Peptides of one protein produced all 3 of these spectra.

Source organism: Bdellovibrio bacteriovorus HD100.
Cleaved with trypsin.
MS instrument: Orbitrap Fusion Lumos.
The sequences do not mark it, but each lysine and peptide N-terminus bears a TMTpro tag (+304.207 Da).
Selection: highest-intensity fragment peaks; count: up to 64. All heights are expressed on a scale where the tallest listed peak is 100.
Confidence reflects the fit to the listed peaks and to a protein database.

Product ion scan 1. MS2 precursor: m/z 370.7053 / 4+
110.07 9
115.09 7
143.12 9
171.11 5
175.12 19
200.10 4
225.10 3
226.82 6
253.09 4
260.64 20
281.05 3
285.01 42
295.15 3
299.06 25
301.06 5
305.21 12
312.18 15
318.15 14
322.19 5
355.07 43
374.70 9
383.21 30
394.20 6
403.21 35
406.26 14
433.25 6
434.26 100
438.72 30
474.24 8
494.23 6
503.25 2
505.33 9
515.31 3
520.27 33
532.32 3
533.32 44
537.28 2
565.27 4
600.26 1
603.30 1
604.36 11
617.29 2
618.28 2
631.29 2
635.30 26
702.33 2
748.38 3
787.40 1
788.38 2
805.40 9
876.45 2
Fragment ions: imm. H (110.07); int(VA-CO) (143.12); int(VA) (171.11); y1+ (175.12); int(AAG) (200.10); int(DH-CO) (225.10); int(DH) (253.09); y4++ (260.64); y2-NH3+ (295.15); whole tag (305.21); y2+ (312.18); y5++ (318.15); y6++ (374.70); y3+ (383.21); y7-H2O++ (394.20); y7++ (403.21); a1+ (406.26); b1+ (434.26); y8++ (438.72); y9++ (474.24); y4-NH3+ (503.25); a2+ (505.33); b2-H2O+ (515.31); y4+ (520.27); b2+ (533.32); b3+ (604.36); y5-H2O+ (617.29); y5-NH3+ (618.28); y5+ (635.30); y6+ (748.38); y7-H2O+ (787.40); y7-NH3+ (788.38); y7+ (805.40); y8+ (876.45)
Top candidate: EVAAGLDHAHR
Conf.: secure, 99%
Other candidates: nothing close

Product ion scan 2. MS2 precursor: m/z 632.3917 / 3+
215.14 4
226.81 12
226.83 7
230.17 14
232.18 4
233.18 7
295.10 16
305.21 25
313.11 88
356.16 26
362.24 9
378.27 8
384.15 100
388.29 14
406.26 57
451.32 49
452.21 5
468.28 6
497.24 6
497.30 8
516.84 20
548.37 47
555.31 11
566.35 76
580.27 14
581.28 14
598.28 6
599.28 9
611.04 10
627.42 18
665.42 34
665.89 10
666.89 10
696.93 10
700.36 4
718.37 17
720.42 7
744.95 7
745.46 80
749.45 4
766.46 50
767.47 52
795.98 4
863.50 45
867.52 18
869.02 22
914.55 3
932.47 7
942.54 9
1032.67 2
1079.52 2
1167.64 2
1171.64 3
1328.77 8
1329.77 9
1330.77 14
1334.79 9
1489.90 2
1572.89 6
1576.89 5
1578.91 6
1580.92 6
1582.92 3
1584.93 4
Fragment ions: whole tag (305.21); a1+ (378.27); b1+ (406.26); y1+ (451.32); y8+++ (497.30); b4++ (516.84); y2+ (548.37); int(PPK) (627.42); b7-NH3++ (665.89); y7++ (696.93); y8++ (745.46); y5+ (863.50); int(PPKPSM) (942.54); b4+ (1032.67); b7-NH3+ (1330.77); y8+ (1489.90)
Top candidate: TPPKPSMPK
Conf.: secure, 98%
Other candidates: nothing close

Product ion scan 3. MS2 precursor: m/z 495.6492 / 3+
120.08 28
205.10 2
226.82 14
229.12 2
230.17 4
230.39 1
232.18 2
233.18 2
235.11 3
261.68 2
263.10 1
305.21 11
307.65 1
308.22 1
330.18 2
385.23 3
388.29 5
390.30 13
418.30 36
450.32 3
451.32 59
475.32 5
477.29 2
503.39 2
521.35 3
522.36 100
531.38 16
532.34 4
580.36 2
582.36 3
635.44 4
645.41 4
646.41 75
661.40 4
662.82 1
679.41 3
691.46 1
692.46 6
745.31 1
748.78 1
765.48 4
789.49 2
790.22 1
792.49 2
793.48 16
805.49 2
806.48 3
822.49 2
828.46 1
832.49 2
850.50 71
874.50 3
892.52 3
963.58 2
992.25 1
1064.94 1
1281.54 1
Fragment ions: imm. F (120.08); int(FG) (205.10); int(ID) (229.12); int(DF-CO) (235.11); y2++ (261.68); int(DF) (263.10); whole tag (305.21); a1+ (390.30); b1+ (418.30); y1+ (451.32); a2+ (503.39); y2+ (522.36); b2+ (531.38); y3+ (635.44); b3+ (646.41); y4+ (692.46); a4+ (765.48); b4+ (793.48); b5-H2O+ (832.49); b5+ (850.50); b6+ (963.58)
Top candidate: IIDFGIAK
Conf.: secure, 99%
Other candidates: nothing close

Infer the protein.
Pkn protein (pkn, Q6MIK7).

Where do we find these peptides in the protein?
EVAAGLDHAHR (124-134), IIDFGIAK (166-173), TPPKPSMPK (380-388).

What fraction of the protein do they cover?
A total of 28 of 653 residues (4%).